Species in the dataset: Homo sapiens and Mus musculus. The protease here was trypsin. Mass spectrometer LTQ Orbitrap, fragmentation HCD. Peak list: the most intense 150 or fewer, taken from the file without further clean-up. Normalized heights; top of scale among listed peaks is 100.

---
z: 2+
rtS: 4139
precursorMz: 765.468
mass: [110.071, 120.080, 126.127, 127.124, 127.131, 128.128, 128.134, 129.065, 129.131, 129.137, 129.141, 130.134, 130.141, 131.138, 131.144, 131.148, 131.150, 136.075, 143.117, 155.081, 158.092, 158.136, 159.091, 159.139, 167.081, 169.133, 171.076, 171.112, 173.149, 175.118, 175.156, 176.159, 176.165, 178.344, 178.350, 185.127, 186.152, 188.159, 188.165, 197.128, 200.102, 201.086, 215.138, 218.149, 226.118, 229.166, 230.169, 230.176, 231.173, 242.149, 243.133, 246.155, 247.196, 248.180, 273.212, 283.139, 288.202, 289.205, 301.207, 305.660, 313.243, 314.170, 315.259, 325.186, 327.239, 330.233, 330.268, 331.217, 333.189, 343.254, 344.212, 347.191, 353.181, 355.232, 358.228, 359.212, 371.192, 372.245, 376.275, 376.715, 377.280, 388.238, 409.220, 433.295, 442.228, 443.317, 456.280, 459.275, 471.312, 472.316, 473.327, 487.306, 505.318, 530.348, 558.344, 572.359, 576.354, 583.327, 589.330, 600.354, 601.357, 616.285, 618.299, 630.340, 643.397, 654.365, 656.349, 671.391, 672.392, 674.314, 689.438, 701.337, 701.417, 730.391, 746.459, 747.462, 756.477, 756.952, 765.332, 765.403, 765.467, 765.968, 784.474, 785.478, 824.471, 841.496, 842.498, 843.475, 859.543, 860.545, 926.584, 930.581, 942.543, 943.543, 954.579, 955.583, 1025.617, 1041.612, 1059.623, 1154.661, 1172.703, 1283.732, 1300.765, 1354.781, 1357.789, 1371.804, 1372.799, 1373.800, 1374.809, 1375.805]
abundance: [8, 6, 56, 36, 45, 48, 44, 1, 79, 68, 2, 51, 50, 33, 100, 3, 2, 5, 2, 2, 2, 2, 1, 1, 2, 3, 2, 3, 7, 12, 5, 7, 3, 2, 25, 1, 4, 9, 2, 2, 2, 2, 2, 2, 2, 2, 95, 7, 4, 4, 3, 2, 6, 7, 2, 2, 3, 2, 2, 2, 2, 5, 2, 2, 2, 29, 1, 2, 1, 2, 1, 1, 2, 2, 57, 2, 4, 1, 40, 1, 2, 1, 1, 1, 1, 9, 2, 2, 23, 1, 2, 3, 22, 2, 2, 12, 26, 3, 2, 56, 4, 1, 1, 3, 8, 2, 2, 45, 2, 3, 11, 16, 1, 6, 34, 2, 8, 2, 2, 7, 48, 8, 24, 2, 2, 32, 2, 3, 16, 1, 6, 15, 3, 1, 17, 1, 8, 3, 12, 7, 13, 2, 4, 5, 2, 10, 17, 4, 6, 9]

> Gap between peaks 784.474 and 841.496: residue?
Here the gap is 57.022, a match for glycine (G) with its residue mass of 57.021.

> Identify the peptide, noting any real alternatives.
[+229.1629]-QLEALGLAEK[+229.1629]
ID confidence: secure

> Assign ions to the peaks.
- 376.275: y(1)
- 505.318: y(2)
- 576.354: y(3)
- 689.438: y(4)
- 746.459: y(5)
- 859.543: y(6)
- 930.581: y(7)
- 1059.623: y(8)
- 1172.703: y(9)
- 358.228: b(1)
- 471.312: b(2)
- 600.354: b(3)
- 671.391: b(4)
- 784.474: b(5)
- 841.496: b(6)
- 954.579: b(7)
- 1025.617: b(8)
- 1154.661: b(9)
- 487.306: y(2)-H2O
- 558.344: y(3)-H2O
- 1041.612: y(8)-H2O
- 583.327: b(3)-NH3
- 654.365: b(4)-NH3
- 824.471: b(6)-NH3
- 330.233: a(1)
- 443.317: a(2)
- 572.359: a(3)
- 643.397: a(4)
- 756.477: a(5)
- 926.584: a(7)
- 756.952: precursor-NH3^2+
- 765.467: precursor^2+
- 143.117: LG-CO internal
- 171.112: LG internal
- 185.127: AL internal
- 201.086: EA internal
- 215.138: LE-CO internal
- 242.149: ALG internal
- 243.133: LE internal
- 314.170: LEA internal
- 355.232: ALGL internal
- 371.192: EALG internal
- 230.169: cleaved tag
- 126.127: tag reporter
- 127.124: tag reporter
- 127.131: tag reporter
- 128.128: tag reporter
- 128.134: tag reporter
- 129.131: tag reporter
- 129.137: tag reporter
- 129.141: tag reporter
- 130.134: tag reporter
- 130.141: tag reporter
- 131.138: tag reporter
- 131.144: tag reporter
- 131.148: tag reporter
- 131.150: tag reporter
- 231.173: cleaved tag isotope
- 377.280: y(1) isotope
- 472.316: b(2) isotope
- 601.357: b(3) isotope
- 672.392: b(4) isotope
- 747.462: y(5) isotope
- 765.968: precursor^2+ isotope
- 785.478: b(5) isotope
- 842.498: b(6) isotope
- 860.545: y(6) isotope
- 955.583: b(7) isotope

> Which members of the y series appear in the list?
y1, y2, y3, y4, y5, y6, y7, y8 and y9.

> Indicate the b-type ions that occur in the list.
b1, b2, b3, b4, b5, b6, b7, b8 and b9.